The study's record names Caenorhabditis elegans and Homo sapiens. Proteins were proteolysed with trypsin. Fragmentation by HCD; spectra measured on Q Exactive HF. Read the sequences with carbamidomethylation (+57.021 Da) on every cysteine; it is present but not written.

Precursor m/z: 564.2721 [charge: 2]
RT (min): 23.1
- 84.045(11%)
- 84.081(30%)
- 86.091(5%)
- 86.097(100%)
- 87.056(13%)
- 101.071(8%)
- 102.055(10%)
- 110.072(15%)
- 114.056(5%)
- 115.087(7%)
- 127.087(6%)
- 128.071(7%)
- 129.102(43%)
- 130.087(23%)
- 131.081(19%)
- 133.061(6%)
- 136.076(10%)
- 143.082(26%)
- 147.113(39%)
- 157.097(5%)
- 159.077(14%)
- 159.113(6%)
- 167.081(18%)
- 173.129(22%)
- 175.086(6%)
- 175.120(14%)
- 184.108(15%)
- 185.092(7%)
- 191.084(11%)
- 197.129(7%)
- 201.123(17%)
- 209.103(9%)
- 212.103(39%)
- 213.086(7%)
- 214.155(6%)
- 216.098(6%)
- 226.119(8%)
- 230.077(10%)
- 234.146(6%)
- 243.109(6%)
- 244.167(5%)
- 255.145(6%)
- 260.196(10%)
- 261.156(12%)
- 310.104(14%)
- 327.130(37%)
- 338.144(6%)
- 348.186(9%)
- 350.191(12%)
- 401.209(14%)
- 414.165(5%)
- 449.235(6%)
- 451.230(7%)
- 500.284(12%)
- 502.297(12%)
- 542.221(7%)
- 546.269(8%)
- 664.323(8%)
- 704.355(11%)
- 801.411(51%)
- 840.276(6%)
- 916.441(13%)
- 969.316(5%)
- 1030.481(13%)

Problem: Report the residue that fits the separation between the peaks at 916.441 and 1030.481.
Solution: Observed 114.040, residue mass 114.043, matched to asparagine (N).

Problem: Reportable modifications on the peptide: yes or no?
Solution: No, nothing to report.

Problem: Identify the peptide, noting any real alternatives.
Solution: PNDPSDNQLK
Posterior probability: 0.99

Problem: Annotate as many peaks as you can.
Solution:
Imm-Q-NH3	84.045
Imm-K-NH3	84.081
Imm-L/I	86.097
Imm-N	87.056
Imm-Q	101.071
y1-H2O	129.102
y1-NH3	130.087
y1	147.113
int. PS-CO	157.097
int. PS-H2O	167.081
a2	184.108
int. PS	185.092
b2	212.103
int. DP	213.086
int. ND	230.077
int. NQ	243.109
y2	260.196
b3-NH3	310.104
b3	327.130
y7++	401.209
int. NDPS	414.165
y4	502.297
int. PSDNQ	542.221
y6	704.355
y7	801.411
y8	916.441
y9	1030.481